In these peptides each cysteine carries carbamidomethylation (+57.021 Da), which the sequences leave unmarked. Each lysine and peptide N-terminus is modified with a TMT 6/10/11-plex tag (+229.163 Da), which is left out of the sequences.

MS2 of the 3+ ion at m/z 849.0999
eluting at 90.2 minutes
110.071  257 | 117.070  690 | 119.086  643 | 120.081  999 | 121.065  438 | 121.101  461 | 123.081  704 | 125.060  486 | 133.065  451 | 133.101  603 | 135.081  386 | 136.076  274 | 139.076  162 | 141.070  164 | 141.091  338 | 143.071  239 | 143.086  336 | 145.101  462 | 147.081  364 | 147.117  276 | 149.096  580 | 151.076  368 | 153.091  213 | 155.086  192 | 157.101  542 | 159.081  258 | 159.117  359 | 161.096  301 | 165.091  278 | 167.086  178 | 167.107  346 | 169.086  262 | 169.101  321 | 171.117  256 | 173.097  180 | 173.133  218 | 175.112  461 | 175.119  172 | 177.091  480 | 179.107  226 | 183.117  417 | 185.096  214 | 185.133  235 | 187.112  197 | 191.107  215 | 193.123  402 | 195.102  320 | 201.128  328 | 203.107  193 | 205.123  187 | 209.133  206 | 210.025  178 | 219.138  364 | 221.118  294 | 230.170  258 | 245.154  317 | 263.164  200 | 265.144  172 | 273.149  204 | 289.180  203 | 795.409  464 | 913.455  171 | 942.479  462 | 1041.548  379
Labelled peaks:
mz,ion
175.119,y1+
913.455,y7+
795.409,b5+
942.479,b6+
1041.548,b7+
120.081,imm(F)
136.076,imm(Y)
230.170,whole tag
Possible sequences:
1. SIYSDFVFLEAMYNQGYIR, very likely, 90%
Modified residues: only the fixed ones; Theoretical neutral mass: 2544.2562 Da; Precursor mass error: +8.5 ppm; Matched intensity: 15%; Protein match: NADH dehydrogenase [ubiquinone] 1 alpha subcomplex subunit 10, mitochondrial (Ndufa10, Q99LC3); Residues: 162-180; Protein's organism: Mus musculus; Measured neutral mass: 2544.278 Da; Order taken from the database: S1-D5, F8-M12, Y13-I18

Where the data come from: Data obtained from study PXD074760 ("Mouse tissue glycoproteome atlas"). Source organism: Mus musculus. Sample conditions: strain: C57BL/6N; material: small intestine; extract: glycopeptide enriched (ZIC-HILIC); sex: 5 male and 5 female mice plus pooled reference in one TMT set. The digesting enzyme was trypsin. The spectra come from Orbitrap Exploris 240, and fragmentation was by HCD.